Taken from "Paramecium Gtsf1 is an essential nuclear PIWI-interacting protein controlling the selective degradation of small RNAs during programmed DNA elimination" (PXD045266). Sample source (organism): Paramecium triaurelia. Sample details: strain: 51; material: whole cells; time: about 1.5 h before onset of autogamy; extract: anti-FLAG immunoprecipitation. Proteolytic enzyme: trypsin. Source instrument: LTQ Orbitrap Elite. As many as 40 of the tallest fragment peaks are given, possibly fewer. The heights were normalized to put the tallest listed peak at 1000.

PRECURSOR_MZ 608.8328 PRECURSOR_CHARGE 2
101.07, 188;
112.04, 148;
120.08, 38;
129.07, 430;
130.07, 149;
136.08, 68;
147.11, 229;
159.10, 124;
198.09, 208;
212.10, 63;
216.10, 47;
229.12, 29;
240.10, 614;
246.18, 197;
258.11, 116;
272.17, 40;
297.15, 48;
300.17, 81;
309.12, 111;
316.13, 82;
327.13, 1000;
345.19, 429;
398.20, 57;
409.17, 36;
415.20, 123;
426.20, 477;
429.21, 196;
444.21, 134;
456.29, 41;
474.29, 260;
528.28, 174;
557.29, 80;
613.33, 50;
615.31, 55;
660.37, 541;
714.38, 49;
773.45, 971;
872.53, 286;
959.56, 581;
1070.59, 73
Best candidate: [+42.0106]-SQSVLWEVVK (prob. 99%)
Mods: acetylation on the N-terminus | Theoretical neutral mass: 1215.6499 Da | Precursor error: +0.9 ppm | Backbone bonds with an ion: 7 of 9 | Neutral mass: 1215.651 Da
Peak assignments:
- 327.13: b3-H2O
- 773.45: y6
- 240.10: b2-H2O
- 959.56: y8
- 660.37: y5
- 426.20: b4-H2O
- 872.53: y7
- 474.29: y4
- 147.11: y1
- 198.09: int(QS-H2O)
- 246.18: y2
- 429.21: int(LWE)
- 101.07: imm(Q)
- 528.28: int(VLWE)
- 444.21: b4
- 415.20: int(WEV)
- 258.11: b2
- 316.13: int(WE)
- 300.17: int(LW)
- 557.29: b5
- 1070.59: y9-NH3
- 216.10: int(QS)
- 456.29: y4-H2O
- 272.17: int(LW-CO)
- 229.12: int(EV)